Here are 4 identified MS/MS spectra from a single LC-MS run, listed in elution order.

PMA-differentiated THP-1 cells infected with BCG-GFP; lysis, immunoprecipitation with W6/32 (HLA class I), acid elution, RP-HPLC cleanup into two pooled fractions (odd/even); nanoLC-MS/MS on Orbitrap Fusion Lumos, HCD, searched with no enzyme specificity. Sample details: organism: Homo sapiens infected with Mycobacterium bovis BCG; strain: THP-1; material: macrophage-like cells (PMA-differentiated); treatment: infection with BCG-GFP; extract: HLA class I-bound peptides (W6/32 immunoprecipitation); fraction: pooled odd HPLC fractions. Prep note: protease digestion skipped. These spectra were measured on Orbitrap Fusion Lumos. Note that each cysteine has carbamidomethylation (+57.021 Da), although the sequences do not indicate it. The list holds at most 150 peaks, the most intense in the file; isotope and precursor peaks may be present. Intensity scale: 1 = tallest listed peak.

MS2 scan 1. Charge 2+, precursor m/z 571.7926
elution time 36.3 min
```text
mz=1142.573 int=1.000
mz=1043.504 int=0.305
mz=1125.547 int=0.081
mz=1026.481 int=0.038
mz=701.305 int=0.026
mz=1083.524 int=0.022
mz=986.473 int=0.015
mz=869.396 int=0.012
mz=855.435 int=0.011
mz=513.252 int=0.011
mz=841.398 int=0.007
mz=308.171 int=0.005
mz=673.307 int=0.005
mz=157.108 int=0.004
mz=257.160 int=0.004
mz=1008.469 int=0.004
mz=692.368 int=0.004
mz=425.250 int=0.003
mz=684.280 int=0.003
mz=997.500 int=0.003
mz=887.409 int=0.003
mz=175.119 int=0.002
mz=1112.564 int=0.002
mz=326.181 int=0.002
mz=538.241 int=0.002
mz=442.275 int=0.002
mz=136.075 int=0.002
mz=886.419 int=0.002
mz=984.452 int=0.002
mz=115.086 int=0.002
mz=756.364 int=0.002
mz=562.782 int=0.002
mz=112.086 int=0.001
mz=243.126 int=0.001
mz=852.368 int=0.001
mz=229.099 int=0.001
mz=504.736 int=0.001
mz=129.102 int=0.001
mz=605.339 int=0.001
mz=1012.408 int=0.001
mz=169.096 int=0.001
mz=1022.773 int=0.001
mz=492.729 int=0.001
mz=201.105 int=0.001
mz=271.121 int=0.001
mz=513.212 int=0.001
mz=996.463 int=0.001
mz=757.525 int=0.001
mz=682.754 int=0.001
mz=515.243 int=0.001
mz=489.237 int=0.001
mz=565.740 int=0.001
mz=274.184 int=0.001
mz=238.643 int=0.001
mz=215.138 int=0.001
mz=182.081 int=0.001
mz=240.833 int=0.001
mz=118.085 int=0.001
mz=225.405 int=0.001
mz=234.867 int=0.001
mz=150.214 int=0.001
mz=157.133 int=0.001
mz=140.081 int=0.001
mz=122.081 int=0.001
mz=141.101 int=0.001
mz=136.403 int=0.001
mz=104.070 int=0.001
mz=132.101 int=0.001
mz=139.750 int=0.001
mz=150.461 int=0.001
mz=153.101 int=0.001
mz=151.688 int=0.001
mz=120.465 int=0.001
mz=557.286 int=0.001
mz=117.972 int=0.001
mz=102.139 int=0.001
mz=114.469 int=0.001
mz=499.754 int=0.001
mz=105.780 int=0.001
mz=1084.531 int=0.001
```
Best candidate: RMYSYPARV
Estimated confidence: 90%
Lower-ranked matches: -
Intensity explained: 69% | Backbone bonds with an ion: 7 of 8 | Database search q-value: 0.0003 | Stretches of unproven order: P6-A7
Annotation: 118.085 y1+, 274.184 y2+, 442.275 y4+, 605.339 y5+, 692.368 y6+, 855.435 y7+, 986.473 y8+, 538.241 b4+, 701.305 b5+, 869.396 b7+, 513.252 b8++, 257.160 y2-NH3+, 425.250 y4-NH3+, 271.121 b2-NH3+, 684.280 b5-NH3+, 852.368 b7-NH3+, 1008.469 b8-NH3+, 504.736 b8-NH3++, 673.307 a5+, 841.398 a7+, 562.782 parent-H2O++, 1142.573 parent+, 112.086 immonium R-NH3, 136.075 immonium Y

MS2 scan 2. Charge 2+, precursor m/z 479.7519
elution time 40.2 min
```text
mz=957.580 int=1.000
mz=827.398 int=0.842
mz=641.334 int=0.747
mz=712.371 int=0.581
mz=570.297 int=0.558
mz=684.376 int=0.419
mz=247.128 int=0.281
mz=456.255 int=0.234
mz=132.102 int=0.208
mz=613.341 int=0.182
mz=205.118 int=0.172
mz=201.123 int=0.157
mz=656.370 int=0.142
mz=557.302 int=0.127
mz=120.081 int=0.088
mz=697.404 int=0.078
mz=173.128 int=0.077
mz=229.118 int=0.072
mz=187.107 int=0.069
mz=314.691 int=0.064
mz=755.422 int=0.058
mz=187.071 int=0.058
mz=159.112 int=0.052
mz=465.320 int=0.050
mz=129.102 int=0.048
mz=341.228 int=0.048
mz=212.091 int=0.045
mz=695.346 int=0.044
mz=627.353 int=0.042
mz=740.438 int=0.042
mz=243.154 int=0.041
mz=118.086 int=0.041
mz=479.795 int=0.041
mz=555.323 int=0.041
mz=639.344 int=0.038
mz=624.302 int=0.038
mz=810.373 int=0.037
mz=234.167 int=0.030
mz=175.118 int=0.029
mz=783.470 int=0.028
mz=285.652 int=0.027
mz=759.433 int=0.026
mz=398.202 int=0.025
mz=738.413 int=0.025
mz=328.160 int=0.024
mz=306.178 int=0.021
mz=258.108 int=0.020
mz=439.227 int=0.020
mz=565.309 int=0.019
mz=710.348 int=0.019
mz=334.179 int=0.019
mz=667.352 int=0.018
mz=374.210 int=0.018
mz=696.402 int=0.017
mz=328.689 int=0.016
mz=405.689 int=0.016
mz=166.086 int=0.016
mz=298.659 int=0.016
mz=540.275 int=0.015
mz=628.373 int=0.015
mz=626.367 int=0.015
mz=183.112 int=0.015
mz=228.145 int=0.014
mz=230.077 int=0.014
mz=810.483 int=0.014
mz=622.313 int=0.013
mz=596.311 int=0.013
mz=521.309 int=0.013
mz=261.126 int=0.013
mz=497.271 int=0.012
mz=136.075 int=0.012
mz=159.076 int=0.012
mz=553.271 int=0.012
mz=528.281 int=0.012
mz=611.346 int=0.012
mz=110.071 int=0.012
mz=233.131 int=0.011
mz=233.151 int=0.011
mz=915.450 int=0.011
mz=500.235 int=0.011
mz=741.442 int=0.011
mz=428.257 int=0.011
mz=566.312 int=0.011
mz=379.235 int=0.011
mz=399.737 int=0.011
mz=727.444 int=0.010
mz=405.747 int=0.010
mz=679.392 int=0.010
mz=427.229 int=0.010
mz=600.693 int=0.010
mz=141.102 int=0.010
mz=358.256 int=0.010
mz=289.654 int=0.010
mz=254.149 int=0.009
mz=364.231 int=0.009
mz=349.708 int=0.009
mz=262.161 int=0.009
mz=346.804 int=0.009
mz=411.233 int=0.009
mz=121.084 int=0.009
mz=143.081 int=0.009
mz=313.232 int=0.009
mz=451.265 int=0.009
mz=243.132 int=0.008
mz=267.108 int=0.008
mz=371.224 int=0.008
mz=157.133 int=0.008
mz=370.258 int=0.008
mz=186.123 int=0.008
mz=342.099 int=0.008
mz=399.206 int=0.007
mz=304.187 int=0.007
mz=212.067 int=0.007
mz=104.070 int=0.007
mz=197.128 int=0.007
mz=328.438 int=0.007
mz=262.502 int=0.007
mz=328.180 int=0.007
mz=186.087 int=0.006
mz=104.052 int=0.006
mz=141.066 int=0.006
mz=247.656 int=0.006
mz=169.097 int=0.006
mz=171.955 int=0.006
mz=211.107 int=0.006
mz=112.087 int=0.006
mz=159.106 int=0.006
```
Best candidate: RAIDNAADL
Estimated confidence: 99%
Lower-ranked matches: -
Intensity explained: 57% | Backbone bonds with an ion: 7 of 8 | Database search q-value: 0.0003 | Stretches of unproven order: R1-A2
Annotation: 132.102 y1+, 247.128 y2+, 228.145 b2+, 341.228 b3+, 456.255 b4+, 570.297 b5+, 285.652 b5++, 641.334 b6+, 712.371 b7+, 827.398 b8+, 229.118 y2-H2O+, 439.227 b4-NH3+, 553.271 b5-NH3+, 624.302 b6-NH3+, 695.346 b7-NH3+, 810.373 b8-NH3+, 405.689 b8-NH3++, 313.232 a3+, 428.257 a4+, 613.341 a6+, 684.376 a7+, 143.081 internal AA, 159.076 internal AD-CO, 186.087 internal NA, 187.071 internal AD, 230.077 internal DN, 258.108 internal AAD, 112.087 immonium R-NH3

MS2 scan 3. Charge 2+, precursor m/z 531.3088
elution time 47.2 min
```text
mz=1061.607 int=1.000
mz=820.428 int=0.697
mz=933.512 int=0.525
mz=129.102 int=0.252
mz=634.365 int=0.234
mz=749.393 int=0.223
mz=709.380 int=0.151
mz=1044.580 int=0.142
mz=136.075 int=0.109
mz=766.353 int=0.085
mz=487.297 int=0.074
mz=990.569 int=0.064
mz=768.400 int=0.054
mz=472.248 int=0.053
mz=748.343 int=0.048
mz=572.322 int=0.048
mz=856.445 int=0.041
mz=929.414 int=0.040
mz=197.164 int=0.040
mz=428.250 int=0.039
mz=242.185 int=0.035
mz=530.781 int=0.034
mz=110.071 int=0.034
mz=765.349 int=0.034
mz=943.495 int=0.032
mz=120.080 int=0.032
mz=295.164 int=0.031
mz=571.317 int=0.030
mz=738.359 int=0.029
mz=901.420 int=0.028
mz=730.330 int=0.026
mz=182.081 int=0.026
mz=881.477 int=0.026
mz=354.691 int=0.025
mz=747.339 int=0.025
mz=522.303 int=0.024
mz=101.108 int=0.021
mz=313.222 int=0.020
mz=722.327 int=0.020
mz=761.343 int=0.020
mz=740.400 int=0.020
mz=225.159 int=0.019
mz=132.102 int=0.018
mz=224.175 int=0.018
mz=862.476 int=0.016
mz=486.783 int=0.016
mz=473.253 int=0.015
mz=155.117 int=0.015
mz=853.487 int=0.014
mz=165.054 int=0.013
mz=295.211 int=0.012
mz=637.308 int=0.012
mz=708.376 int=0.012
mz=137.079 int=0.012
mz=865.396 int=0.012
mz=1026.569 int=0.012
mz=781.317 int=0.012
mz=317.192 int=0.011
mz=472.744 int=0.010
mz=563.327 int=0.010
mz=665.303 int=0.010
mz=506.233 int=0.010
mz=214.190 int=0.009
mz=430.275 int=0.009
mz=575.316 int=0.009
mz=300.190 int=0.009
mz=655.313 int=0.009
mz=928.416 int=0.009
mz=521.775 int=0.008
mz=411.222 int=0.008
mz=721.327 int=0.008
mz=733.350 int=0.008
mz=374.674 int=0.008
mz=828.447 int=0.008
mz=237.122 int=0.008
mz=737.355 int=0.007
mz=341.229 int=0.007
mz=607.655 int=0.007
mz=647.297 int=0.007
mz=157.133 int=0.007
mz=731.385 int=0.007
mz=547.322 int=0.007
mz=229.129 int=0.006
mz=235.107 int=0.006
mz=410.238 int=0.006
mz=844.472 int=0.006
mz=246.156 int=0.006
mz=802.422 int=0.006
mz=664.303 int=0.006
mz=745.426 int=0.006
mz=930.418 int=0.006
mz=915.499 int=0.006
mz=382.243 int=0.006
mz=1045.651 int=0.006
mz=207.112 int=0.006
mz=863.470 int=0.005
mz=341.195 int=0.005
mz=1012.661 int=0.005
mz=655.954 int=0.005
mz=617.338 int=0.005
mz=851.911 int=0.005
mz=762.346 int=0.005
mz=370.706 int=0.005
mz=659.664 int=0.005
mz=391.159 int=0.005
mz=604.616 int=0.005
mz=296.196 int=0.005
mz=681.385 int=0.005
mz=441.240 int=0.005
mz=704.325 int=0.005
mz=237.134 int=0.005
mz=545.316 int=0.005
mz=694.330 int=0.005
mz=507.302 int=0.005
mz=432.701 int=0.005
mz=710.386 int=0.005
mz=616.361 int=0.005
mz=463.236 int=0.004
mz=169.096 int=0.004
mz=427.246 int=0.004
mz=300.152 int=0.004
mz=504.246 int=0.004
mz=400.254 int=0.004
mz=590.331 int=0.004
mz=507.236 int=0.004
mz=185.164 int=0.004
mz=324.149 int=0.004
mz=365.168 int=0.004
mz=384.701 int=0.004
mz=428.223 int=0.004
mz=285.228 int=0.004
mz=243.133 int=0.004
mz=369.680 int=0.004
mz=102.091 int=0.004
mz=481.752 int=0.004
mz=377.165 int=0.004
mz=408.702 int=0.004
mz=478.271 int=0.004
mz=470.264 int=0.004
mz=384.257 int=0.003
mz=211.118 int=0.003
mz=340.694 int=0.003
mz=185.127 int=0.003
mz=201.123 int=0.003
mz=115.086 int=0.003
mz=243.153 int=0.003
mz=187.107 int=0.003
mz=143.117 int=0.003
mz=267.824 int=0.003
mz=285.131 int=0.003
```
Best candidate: KLADFGLARA
Estimated confidence: 99%
Lower-ranked matches: -
Intensity explained: 60% | Backbone bonds with an ion: 9 of 9 | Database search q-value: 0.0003 | Stretches of unproven order: none
Annotation: 246.156 y2+, 317.192 y3+, 430.275 y4+, 487.297 y5+, 634.365 y6+, 749.393 y7+, 820.428 y8+, 933.512 y9+, 242.185 b2+, 313.222 b3+, 428.250 b4+, 575.316 b5+, 745.426 b7+, 486.783 b9++, 229.129 y2-NH3+, 617.338 y6-NH3+, 731.385 y7-H2O+, 802.422 y8-H2O+, 915.499 y9-H2O+, 224.175 b2-H2O+, 225.159 b2-NH3+, 295.211 b3-H2O+, 296.196 b3-NH3+, 410.238 b4-H2O+, 411.222 b4-NH3+, 478.271 b9-NH3++, 101.108 a1+, 214.190 a2+, 285.228 a3+, 400.254 a4+, 547.322 a5+, 522.303 parent-H2O++, 1061.607 parent+, 157.133 internal LA-CO, 185.127 internal LA, 300.152 internal LAD, 341.229 internal LAR, 391.159 internal ADFG, 120.080 immonium F

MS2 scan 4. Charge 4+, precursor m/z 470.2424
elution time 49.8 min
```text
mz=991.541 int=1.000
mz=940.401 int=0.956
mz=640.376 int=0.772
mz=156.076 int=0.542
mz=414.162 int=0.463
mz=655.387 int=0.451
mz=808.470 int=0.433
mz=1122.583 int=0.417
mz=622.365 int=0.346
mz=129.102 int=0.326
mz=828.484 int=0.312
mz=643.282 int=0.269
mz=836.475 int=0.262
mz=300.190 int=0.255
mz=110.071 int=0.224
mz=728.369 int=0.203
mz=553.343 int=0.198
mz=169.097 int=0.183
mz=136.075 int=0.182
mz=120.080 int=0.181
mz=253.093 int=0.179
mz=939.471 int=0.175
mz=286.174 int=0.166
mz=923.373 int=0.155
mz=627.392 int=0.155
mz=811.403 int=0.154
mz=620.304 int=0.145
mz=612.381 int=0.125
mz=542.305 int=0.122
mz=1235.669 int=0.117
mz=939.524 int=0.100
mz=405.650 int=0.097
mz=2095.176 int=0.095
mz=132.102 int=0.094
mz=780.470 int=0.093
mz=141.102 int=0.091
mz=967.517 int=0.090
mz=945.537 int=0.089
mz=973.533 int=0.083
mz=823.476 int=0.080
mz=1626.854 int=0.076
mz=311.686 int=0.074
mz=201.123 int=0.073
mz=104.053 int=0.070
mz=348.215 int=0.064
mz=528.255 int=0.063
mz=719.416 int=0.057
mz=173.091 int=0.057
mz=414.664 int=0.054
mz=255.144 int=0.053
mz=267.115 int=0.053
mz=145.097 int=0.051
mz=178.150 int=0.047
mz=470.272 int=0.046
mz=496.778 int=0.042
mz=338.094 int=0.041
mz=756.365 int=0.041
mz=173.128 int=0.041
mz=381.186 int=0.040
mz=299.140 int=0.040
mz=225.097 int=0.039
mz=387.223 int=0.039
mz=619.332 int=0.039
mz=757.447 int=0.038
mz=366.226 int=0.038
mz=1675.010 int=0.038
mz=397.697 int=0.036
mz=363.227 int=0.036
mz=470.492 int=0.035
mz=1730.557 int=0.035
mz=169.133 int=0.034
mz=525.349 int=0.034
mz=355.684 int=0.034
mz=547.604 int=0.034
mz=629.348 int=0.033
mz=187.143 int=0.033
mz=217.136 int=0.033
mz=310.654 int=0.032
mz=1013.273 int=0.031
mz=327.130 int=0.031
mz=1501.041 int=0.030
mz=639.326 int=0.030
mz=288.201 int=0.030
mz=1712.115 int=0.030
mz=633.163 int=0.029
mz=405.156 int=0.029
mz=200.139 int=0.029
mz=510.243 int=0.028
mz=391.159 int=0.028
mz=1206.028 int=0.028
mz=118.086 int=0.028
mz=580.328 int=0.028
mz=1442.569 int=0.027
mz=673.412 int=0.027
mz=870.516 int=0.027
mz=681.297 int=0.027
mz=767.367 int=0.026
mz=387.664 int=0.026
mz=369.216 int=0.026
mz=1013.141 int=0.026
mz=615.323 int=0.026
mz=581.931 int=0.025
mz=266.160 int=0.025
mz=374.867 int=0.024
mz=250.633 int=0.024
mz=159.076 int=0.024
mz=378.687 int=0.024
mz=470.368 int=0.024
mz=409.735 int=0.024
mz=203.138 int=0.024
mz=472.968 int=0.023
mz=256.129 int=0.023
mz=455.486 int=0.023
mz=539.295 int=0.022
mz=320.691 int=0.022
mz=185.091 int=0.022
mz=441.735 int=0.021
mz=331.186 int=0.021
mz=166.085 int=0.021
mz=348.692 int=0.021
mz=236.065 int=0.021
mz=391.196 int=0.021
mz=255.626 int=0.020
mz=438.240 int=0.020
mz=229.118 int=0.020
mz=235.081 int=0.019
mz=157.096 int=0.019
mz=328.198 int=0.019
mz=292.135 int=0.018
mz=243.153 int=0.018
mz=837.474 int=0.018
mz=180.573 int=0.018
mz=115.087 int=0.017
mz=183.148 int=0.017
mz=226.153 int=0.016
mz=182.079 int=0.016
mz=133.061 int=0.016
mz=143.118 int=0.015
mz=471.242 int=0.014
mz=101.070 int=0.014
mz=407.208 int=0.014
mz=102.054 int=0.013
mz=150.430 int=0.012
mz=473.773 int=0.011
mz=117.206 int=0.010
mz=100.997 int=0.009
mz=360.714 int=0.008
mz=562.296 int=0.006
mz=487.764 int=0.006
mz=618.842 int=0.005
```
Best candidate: DHKFDLMYAKRAFVH
Estimated confidence: 99%
Lower-ranked matches: -
Intensity explained: 32% | Backbone bonds with an ion: 11 of 14 | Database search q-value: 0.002 | Stretches of unproven order: D1-H2, R11-F13
Annotation: 156.076 y1+, 255.144 y2+, 629.348 y5+, 757.447 y6+, 828.484 y7+, 991.541 y8+, 331.186 y8+++, 1122.583 y9+, 374.867 y9+++, 1235.669 y10+, 253.093 b2+, 381.186 b3+, 528.255 b4+, 643.282 b5+, 756.365 b6+, 378.687 b6++, 487.764 y8-NH3++, 235.081 b2-H2O+, 510.243 b4-H2O+, 255.626 b4-H2O++, 225.097 a2+, 728.369 a6+, 939.471 parent++, 391.196 internal KFD, 104.053 immonium M, 110.071 immonium H, 120.080 immonium F, 136.075 immonium Y
Probably mixed in: RLSPVSPAL, charge 2, m/z 470.28; its peaks: 132.102 y1+, 203.138 y2+, 300.190 y3+, 387.223 y4+, 553.343 b5+, 640.376 b6+, 808.470 b8+